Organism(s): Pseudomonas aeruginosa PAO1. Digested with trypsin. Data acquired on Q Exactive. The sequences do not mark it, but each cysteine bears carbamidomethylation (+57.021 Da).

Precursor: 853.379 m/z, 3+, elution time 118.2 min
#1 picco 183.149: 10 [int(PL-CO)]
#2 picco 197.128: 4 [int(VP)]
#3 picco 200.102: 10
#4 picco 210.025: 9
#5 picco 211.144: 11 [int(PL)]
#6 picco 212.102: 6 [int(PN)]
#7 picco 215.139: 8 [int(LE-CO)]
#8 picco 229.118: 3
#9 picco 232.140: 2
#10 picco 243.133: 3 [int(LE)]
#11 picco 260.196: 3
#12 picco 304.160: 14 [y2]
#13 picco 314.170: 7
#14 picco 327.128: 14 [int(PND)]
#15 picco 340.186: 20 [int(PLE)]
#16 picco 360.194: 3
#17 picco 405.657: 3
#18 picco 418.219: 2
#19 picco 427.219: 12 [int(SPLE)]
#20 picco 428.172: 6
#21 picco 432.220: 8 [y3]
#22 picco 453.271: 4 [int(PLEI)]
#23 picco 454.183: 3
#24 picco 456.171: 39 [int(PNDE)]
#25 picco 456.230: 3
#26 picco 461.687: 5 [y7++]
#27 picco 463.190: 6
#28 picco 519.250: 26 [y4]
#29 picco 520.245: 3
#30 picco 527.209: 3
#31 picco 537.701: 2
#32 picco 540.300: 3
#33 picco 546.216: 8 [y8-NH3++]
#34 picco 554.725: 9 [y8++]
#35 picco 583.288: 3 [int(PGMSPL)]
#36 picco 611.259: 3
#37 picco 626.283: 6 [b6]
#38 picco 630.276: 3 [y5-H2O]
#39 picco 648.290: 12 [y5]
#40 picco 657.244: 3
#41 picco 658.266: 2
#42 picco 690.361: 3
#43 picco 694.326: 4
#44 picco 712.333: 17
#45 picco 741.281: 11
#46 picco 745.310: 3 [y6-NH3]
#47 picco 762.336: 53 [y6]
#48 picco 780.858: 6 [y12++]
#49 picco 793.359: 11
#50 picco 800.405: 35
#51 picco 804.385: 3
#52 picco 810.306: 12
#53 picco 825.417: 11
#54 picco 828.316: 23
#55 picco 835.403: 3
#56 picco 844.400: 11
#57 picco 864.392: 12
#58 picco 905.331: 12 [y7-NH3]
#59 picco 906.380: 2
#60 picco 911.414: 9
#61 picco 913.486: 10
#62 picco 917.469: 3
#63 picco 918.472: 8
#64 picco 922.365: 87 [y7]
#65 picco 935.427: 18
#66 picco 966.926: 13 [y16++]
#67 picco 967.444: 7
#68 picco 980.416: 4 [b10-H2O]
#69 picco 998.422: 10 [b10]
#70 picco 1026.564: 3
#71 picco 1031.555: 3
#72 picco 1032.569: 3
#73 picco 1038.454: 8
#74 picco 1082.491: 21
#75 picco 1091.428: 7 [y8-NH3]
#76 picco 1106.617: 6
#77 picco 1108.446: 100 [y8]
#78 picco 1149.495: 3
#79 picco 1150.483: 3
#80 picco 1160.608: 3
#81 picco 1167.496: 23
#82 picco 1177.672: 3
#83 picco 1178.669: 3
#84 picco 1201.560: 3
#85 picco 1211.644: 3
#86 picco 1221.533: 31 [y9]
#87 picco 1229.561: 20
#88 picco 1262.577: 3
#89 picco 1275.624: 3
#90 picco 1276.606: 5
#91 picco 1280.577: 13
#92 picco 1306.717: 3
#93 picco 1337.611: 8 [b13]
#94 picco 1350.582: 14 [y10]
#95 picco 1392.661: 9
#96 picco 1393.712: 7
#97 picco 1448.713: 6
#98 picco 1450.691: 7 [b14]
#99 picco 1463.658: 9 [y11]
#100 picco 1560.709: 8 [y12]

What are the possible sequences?
* AVPNDEPGMSPLEIWCNESQER	confident, 99%

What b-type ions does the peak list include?
b6, b10, b13 and b14.

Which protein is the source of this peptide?
Phosphoribosylformylglycinamidine synthase (purL, Q9HXN2), residues 527 to 548.

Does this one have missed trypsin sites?
Missed sites: 0.

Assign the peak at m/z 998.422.
m/z: 998.422 | Ion: b10 | Description: the first 10 residues (AVPNDEPGMS), charge 1+